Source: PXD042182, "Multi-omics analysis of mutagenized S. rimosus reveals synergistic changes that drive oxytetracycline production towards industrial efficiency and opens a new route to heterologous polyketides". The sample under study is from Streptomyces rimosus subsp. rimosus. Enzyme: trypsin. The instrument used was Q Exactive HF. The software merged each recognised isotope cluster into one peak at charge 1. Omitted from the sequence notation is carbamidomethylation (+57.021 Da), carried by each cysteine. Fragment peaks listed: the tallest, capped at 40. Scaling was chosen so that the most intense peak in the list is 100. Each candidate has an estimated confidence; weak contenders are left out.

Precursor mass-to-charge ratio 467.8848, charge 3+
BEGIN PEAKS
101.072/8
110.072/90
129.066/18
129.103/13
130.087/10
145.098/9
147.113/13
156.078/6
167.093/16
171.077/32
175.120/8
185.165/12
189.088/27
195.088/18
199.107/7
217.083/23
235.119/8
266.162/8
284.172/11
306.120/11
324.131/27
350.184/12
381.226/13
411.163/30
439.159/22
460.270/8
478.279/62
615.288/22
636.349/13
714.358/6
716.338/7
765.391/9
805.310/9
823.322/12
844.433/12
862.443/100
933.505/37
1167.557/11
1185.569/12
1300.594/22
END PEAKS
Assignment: TDEGHPEGTPPHK - near certain
Theoretical neutral mass: 1400.6321 Da; Protein's organism: Streptomyces rimosus; Measured neutral mass: 1400.633 Da
Peaks accounted for:
147.113	y1
284.172	y2
381.226	y3
478.279	y4
636.349	y6
765.391	y7
862.443	y8
1185.569	y11
1300.594	y12
217.083	b2
823.322	b8
129.103	y1-H2O
130.087	y1-NH3
266.162	y2-H2O
460.270	y4-H2O
844.433	y8-H2O
1167.557	y11-H2O
805.310	b8-H2O
189.088	a2
167.093	int. GH-CO
195.088	int. GH
199.107	int. TP
235.119	int. HP
306.120	int. EGH-H2O
324.131	int. EGH
439.159	int. DEGH
110.072	imm H